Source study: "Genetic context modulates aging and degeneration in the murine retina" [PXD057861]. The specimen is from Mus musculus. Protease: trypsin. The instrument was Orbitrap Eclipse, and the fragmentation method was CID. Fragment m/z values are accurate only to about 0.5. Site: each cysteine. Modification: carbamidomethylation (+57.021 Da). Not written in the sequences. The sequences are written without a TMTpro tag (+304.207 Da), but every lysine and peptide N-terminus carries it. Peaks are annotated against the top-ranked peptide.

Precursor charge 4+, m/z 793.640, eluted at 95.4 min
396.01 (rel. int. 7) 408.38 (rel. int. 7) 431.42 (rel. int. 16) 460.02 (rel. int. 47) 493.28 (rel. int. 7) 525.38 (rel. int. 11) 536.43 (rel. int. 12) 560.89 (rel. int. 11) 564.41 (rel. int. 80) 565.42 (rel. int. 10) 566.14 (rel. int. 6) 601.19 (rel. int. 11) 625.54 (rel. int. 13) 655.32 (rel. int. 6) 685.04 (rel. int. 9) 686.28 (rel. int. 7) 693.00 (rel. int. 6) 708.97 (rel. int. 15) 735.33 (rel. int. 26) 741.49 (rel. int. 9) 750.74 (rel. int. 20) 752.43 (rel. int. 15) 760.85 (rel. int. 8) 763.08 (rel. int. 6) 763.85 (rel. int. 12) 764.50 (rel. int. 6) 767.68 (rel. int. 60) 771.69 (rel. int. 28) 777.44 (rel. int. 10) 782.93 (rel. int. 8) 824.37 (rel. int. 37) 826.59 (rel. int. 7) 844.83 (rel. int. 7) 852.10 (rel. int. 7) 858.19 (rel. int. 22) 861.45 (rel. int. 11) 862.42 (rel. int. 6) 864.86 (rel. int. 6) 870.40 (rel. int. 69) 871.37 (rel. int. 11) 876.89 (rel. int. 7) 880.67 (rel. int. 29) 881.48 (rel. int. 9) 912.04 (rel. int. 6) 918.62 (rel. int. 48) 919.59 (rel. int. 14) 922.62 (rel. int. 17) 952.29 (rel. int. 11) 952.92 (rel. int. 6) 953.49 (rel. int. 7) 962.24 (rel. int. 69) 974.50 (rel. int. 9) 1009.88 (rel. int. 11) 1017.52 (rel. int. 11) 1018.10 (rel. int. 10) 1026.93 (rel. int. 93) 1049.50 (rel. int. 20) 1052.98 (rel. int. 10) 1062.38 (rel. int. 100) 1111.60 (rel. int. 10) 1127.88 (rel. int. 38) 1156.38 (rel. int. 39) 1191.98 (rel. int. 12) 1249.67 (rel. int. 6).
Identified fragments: 1062.38: y16²⁺; 1026.93: y15²⁺; 564.41: b3; 962.24: y14²⁺; 870.40: y21³⁺; 918.62: b7; 460.02: b7²⁺; 1156.38: y18²⁺; 1127.88: y17²⁺; 824.37: y12²⁺; 880.67: y13²⁺; 858.19: b18³⁺; 750.74: y11²⁺; 1049.50: b8; 752.43: y17³⁺; 919.59: b7+i; 1191.98: y19²⁺; 763.85: b12²⁺; 536.43: a3; 861.45: b6; 601.19: y6; 952.29: y9; 565.42: b3+i; 685.04: y15³⁺; 493.28: b2; 862.42: b6+i; 1249.67: b10; 693.00: y10²⁺
Peptide: MGAPEAGMAEYLFDKHTLGHGDES
Assignment confidence: 0.99
Elemental formula: C126[13C]14H213N31[15N]4O44S2
Theoretical neutral mass: 3170.5298 Da
Intensity explained: 67%
Bonds covered: 14 of 23
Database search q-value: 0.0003
Source protein: Ferritin heavy chain (Fth1, P09528)
Position in protein: 159-182
Protein's organism: Mus musculus
Precursor neutral mass: 3170.531 Da
Order not shown by the fragments: M1-G2, P4-E5, H16-L18, G19-S24